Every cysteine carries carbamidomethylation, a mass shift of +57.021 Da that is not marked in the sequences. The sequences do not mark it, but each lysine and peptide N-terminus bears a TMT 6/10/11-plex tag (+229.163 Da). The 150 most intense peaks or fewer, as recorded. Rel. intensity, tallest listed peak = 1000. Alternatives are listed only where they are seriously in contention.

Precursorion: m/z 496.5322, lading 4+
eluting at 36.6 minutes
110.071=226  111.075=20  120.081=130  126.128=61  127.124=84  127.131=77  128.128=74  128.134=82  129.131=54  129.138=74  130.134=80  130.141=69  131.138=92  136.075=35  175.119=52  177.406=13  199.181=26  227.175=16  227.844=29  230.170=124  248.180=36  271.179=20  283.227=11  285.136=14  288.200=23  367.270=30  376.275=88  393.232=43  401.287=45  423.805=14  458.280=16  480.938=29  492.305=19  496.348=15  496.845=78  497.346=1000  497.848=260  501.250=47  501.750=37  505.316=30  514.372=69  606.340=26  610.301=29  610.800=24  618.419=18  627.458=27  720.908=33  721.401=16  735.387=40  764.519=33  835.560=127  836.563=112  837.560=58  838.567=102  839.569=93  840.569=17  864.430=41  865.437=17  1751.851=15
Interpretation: YVGGQ(deam)EHFAHLLILR
How sure: 99%
Mods: deamidation on Q5
Intensity explained: 53%
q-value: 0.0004
Assignments: 175.119 [y1]; 288.200 [y2]; 401.287 [y3]; 514.372 [y4]; 627.458 [y5]; 764.519 [y6]; 835.560 [y7]; 393.232 [b1]; 492.305 [b2]; 606.340 [b4]; 735.387 [b5]; 864.430 [b6]; 501.250 [b7^2]; 610.301 [b9^2]; 271.179 [y2-NH3]; 199.181 [internal LL-CO]; 227.175 [internal LL]; 285.136 [internal HF]; 110.071 [immonium H]; 120.081 [immonium F]; 136.075 [immonium Y]; 230.170 [whole tag]; 126.128 [reporter ion]; 127.124 [reporter ion]; 127.131 [reporter ion]; 128.128 [reporter ion]; 128.134 [reporter ion]; 129.131 [reporter ion]; 129.138 [reporter ion]; 130.134 [reporter ion]; 130.141 [reporter ion]; 131.138 [reporter ion]; 111.075 [immonium H iso1]; 501.750 [b7^2 iso1]; 610.800 [b9^2 iso1]; 836.563 [y7 iso1]; 837.560 [y7 iso2]; 865.437 [b6 iso1]

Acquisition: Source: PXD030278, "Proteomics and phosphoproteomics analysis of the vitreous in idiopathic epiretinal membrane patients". Sample organism: Homo sapiens. Experimental condition: material: vitreous humor. Enzyme used for proteolysis: trypsin. These are HCD spectra acquired on Orbitrap Exploris 480.